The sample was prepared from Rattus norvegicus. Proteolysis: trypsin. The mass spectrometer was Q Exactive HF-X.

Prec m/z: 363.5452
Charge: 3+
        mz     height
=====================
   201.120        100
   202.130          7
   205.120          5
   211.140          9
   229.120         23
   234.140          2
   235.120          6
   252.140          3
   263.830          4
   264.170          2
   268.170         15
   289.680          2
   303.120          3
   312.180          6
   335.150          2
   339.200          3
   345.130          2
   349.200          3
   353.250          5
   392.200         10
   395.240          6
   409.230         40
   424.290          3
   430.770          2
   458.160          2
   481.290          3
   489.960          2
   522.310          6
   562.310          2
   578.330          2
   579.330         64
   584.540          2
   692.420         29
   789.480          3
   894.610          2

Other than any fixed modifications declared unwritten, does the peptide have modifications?
None to report.

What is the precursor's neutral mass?
In daltons, 1087.614, from (m/z − 1.00728) × 3.

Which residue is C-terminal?
R = arginine.

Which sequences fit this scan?
DLAPIGLPHR
Probability correct: 99%

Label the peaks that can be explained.
m/z 201.120: a(2)
m/z 579.330: y(5)
m/z 409.230: y(3)
m/z 692.420: y(6)
m/z 229.120: b(2)
m/z 392.200: y(3)-17
m/z 235.120: PH internal
m/z 395.240: y(7)^2+
m/z 522.310: y(4)
m/z 312.180: y(2)
m/z 205.120: y(3)^2+
m/z 263.830: y(7)^3+
m/z 789.480: y(7)
m/z 339.200: APIG internal
m/z 562.310: y(5)-17